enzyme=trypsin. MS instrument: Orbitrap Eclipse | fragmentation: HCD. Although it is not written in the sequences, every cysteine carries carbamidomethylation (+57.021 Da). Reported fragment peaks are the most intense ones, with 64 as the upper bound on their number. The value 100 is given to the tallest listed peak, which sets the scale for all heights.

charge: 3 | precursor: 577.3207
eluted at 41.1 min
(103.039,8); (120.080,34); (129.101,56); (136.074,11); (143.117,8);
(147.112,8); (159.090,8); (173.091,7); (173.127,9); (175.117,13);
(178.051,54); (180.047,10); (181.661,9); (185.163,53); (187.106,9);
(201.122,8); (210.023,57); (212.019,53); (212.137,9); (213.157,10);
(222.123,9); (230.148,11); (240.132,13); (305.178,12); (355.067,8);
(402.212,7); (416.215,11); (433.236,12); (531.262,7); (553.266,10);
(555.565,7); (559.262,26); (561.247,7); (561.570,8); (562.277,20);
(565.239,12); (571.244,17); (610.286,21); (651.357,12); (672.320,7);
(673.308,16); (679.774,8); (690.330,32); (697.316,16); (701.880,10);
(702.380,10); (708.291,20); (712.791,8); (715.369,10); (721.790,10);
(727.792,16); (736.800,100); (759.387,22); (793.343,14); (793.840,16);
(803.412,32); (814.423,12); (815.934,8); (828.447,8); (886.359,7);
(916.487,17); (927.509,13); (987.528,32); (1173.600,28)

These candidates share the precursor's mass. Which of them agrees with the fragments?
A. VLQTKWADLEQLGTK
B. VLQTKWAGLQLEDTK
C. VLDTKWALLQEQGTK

VLDTKWALLQEQGTK (C). b and y ion matches: 5 for A, 4 for B and 13 for C.

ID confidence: 99%
Peak identities:
y1-H2O+ 129.101
a2+ 185.163
y9+ 987.528
y6+ 690.330
y7+ 803.412
y13++ 759.387
y5+ 562.277
y6-NH3+ 673.308
y4+ 433.236
y11++ 651.357
y3+ 305.178
y2-H2O+ 230.148
y12++ isotope 702.380
b2+ 213.157
y12++ 701.880
imm W 159.090
y14++ 815.934
y1+ 147.112
y7++ 402.212
y6-H2O+ 672.320